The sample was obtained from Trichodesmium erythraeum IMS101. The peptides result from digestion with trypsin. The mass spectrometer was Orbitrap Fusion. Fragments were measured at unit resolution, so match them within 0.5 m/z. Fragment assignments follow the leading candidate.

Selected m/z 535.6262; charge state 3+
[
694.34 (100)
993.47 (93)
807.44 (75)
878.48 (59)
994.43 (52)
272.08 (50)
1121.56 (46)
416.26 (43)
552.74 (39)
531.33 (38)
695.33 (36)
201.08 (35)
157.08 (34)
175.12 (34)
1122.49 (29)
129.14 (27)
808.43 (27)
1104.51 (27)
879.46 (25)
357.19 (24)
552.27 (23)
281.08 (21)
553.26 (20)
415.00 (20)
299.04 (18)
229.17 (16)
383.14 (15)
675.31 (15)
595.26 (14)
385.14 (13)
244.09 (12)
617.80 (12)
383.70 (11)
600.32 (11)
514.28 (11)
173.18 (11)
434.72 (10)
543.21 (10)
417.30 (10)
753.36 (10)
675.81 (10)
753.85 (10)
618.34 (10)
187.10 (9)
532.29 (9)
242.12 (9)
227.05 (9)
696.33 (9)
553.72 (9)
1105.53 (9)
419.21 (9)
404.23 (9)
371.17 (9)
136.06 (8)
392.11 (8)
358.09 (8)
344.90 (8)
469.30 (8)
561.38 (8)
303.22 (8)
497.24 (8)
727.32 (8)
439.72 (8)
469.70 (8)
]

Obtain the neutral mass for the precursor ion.
A neutral mass of 1603.857 Da follows from (m/z − 1.00728) × 3.

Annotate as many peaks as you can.
m/z 175.12: y(1) +R
m/z 303.22: y(2) +K
m/z 416.26: y(3) +L
m/z 531.33: y(4) +D
m/z 694.34: y(5) +Y
m/z 807.44: y(6) +L
m/z 404.23: y(6) 2+
m/z 878.48: y(7) +A
m/z 439.72: y(7) 2+
m/z 993.47: y(8) +D
m/z 497.24: y(8) 2+
m/z 1121.56: y(9) +Q
m/z 561.38: y(9) 2+
m/z 617.80: y(10) 2+ +L
m/z 675.31: y(11) 2+ +D
m/z 753.36: y(13) 2+ +GV
m/z 157.08: b(2) +VG
m/z 371.17: b(4) +VD
m/z 727.32: b(7) +LQD
m/z 514.28: y(4)-NH3
m/z 1104.51: y(9)-NH3
m/z 552.27: y(9)-H2O 2+
m/z 595.26: b(11) 2+ or b(6)-NH3
m/z 136.06: imm(Y)
m/z 417.30: y(3) iso1
m/z 532.29: y(4) iso1
m/z 695.33: y(5) iso1
m/z 808.43: y(6) iso1
m/z 879.46: y(7) iso1
m/z 994.43: y(8) iso1
m/z 1105.53: y(9)-NH3 iso1
m/z 1122.49: y(9) iso1

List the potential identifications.
VGVDLQDALYDLKR - firm, 99%

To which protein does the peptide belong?
Chaperone protein DnaK (dnaK, Q10XJ2), residues 586 to 599.

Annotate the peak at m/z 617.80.
m/z 617.80 is identified as y(10) 2+, representing the last 10 residues (LQDALYDLKR), charge 2+.